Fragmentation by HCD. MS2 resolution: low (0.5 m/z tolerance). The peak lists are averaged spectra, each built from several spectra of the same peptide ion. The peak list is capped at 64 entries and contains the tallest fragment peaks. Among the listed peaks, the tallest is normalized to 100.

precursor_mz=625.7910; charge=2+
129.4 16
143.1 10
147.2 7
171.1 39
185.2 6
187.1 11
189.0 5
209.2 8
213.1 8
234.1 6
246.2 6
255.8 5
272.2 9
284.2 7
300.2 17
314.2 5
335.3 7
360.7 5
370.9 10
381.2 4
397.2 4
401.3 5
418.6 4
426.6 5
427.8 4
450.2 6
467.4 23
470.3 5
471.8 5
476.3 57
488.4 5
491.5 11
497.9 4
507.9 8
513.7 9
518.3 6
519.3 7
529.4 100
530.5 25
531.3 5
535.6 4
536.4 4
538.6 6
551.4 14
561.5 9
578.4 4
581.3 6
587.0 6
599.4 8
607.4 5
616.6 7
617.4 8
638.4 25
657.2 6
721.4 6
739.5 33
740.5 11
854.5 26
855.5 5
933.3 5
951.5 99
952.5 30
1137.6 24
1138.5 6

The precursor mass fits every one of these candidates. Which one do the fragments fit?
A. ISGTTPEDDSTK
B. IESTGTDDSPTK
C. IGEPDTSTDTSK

Chosen: C (IGEPDTSTDTSK). Matched b and y ions stand at 4 for A, 3 for B and 15 for C.

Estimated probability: 99%
Peak annotations:
y9: 951.5
y9++: 476.3
b2: 171.1
y7: 739.5
y9 iso1: 952.5
y8: 854.5
y6: 638.4
y11: 1137.6
y9-H2O++: 467.4
b3: 300.2
y5: 551.4
y7 iso1: 740.5
a2: 143.1
a3: 272.2
y1: 147.2
y3: 335.3
y7-H2O: 721.4
y4: 450.2
y2: 234.1
y11 iso1: 1138.5
y8 iso1: 855.5
b4: 397.2